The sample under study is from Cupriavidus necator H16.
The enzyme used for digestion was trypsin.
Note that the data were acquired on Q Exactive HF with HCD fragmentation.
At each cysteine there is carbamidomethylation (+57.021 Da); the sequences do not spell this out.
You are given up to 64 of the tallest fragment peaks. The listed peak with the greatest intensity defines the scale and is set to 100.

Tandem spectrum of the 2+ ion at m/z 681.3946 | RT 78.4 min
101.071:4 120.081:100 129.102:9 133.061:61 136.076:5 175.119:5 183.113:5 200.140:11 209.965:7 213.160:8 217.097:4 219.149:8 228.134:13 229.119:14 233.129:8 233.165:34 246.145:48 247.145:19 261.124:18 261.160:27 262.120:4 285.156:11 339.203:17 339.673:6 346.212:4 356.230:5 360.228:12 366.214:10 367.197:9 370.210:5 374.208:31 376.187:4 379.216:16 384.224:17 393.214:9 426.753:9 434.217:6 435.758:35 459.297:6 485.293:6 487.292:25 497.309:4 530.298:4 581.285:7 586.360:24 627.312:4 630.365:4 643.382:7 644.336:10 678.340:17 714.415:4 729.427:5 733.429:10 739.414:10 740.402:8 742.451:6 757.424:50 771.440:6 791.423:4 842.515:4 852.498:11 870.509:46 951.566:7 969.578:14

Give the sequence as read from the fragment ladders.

Precursor m/z = 681.3946, charge = 2+, neutral mass = 1360.775 Da.

Reading from the C-terminal end, the y series starts at water plus a proton (19.018):
y1 133.061: +114.043 = N
y2 246.145: +113.084 = L/I
y3 393.214: +147.069 = F
From the final y ion to the full peptide (MH+): 968.57 = an unread stretch

From the N-terminus, the b series, with one proton (1.007) as its origin:
b2 228.134: +227.127 = a gap that could be A + R, or L/I + N, or Q + V
b3 285.156: +57.022 = G
b4 384.224: +99.068 = V
b6 644.336: +260.112 = a gap that could be L/I + M(+15.99), or P + Y
b7 757.424: +113.088 = L/I
b8 870.509: +113.085 = L/I
b9 969.578: +99.069 = V
Gap from the last b ion to MH+ - H2O: 374.19 = an unread stretch

Together the steps give {227.127}GV{260.112}LLVFLN, with each open stretch written as its mass. L is written for L/I.

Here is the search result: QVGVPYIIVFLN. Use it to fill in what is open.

- QV: calculated 227.127, observed 227.127
- PY: calculated 260.116, observed 260.112
Peptide mass: 1360.775 Da (calculated).

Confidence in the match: high, 99%
Assignments:
* 101.071 = a1
* 120.081 = F immonium
* 133.061 = y1
* 136.076 = Y immonium
* 200.140 = a2
* 213.160 = internal IV
* 219.149 = internal VF-CO
* 228.134 = b2
* 229.119 = y2-NH3
* 233.129 = internal PY-CO
* 233.165 = internal FL-CO
* 246.145 = y2
* 247.145 = internal VF
* 261.124 = internal PY
* 261.160 = internal FL
* 285.156 = b3
* 356.230 = a4
* 360.228 = internal IVF
* 366.214 = b4-H2O
* 367.197 = b4-NH3
* 374.208 = internal PYI
* 376.187 = y3-NH3
* 384.224 = b4
* 393.214 = y3
* 487.292 = internal PYII
* 586.360 = internal PYIIV
* 627.312 = b6-NH3
* 644.336 = b6
* 729.427 = a7
* 733.429 = internal PYIIVF
* 739.414 = b7-H2O
* 740.402 = b7-NH3
* 757.424 = b7
* 842.515 = a8
* 852.498 = b8-H2O
* 870.509 = b8
* 951.566 = b9-H2O
* 969.578 = b9